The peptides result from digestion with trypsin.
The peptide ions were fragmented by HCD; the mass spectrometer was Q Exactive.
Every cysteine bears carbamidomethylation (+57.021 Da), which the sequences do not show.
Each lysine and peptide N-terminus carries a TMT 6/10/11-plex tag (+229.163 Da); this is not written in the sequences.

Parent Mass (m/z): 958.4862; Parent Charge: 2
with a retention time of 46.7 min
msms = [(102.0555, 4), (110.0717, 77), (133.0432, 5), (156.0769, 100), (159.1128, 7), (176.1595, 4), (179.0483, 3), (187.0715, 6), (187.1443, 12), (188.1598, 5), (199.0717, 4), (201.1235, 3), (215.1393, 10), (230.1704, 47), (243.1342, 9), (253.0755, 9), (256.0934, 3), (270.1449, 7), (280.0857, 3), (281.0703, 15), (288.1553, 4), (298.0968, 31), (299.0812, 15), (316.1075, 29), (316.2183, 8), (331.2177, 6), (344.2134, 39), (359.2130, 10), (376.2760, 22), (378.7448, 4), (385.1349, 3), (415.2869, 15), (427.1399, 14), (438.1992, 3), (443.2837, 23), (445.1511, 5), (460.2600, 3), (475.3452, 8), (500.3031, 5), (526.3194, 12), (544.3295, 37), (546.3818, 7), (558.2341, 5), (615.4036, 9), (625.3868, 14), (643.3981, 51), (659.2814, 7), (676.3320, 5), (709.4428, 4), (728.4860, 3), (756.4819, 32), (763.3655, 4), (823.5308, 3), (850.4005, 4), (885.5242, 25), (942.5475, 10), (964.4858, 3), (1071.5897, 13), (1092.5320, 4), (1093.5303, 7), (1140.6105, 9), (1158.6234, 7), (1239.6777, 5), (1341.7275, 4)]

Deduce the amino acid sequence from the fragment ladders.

The neutral mass is 1914.958 Da for the 2+ precursor at m/z 958.4862.

y ions, from the C-terminus, starting at water plus a proton (19.018):
y1 156.0769: +137.0591 = H
y2 316.1075: +160.0306 = C(+57.02)
y3 445.1511: +129.0436 = E
y4 558.2341: +113.0830 = L/I
y5 659.2814: +101.0473 = T
MH+ - last y ion: 1256.68 = a gap (residues unknown)

b series, reading in from the N-terminus, initial value a proton (1.007):
b1 344.2134: +343.2061 = N with the terminal +229.16
b2 443.2837: +99.0703 = V
b3 544.3295: +101.0458 = T
b4 643.3981: +99.0686 = V
b5 756.4819: +113.0838 = L/I
b6 885.5242: +129.0423 = E
b7 942.5475: +57.0233 = G
b8 1071.5897: +129.0422 = E
b9 1158.6234: +87.0337 = S

Joining the ladders at b 1158.6234 and y 659.2814: 99.07 = V

With a calculated mass of 1914.956 Da, NVTVIEGESVTLECH is the matched peptide. These steps cannot tell L from I.

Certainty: confident, 99%
Fragment matches:
imm E: 102.0555
imm H: 110.0717
imm C(cam): 133.0432
y1+: 156.0769
int(EG): 187.0715
int(TL-CO): 187.1443
int(VT): 201.1235
int(TL): 215.1393
intact tag: 230.1704
int(IE): 243.1342
int(SVT-H2O): 270.1449
int(SVT): 288.1553
y2-H2O+: 298.0968
y2+: 316.1075
a1+: 316.2183
b1+: 344.2134
a2+: 415.2869
y3-H2O+: 427.1399
b2+: 443.2837
y3+: 445.1511
b3-H2O+: 526.3194
b3+: 544.3295
y4+: 558.2341
a4+: 615.4036
b4-H2O+: 625.3868
b4+: 643.3981
y5+: 659.2814
a5+: 728.4860
b5+: 756.4819
b6+: 885.5242
b7+: 942.5475
b8+: 1071.5897
b9-H2O+: 1140.6105
b9+: 1158.6234
b10-H2O+: 1239.6777